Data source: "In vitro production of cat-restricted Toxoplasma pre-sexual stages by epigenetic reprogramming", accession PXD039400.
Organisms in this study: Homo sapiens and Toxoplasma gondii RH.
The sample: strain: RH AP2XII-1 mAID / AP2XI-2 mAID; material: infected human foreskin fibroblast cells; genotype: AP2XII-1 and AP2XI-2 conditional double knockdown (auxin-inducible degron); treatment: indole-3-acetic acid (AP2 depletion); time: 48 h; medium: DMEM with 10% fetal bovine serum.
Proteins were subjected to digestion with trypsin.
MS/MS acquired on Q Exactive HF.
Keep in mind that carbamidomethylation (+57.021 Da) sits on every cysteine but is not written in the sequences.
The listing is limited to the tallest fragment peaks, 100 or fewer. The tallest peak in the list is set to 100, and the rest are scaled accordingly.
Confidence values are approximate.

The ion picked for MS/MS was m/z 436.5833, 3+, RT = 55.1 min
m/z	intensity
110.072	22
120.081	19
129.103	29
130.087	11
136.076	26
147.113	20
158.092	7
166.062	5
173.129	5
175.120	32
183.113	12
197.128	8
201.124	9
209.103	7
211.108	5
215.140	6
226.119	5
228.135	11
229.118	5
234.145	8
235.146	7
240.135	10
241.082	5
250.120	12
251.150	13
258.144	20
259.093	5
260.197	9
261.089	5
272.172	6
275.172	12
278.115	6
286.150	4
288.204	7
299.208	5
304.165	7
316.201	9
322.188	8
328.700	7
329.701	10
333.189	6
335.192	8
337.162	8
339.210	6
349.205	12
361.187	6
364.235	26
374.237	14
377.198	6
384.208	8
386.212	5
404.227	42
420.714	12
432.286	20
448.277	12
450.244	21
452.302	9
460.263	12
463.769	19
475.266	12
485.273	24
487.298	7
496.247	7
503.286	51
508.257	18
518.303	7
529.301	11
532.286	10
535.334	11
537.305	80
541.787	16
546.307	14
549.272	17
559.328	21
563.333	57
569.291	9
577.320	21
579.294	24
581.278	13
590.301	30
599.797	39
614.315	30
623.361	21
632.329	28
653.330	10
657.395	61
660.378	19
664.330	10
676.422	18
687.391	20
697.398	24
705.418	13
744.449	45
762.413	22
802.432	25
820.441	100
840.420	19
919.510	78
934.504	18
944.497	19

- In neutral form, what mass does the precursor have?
  1306.728 Da, from (m/z − 1.00728) × 3.

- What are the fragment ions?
  147.113	y1
275.172	y2
374.237	y3
503.286	y4
632.329	y5
944.497	y8
364.235	b3
563.333	b5
676.422	b6
934.504	b8
129.103	y1-H2O
130.087	y1-NH3
258.144	y2-NH3
485.273	y4-H2O
614.315	y5-H2O
532.286	y9-H2O(2+)
546.307	b5-NH3
329.701	b6-H2O(2+)
535.334	a5
322.188	internal LHA
337.162	internal HAQ
110.072	H immonium

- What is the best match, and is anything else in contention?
  LLHAQLEEVQK
Probability correct: 99%

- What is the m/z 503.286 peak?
  You are looking at y4 at m/z 503.286, which corresponds to the last 4 residues (EVQK), charge 1+.

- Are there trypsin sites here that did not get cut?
  No, none.

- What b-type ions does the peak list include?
  b3, b5, b6 and b8.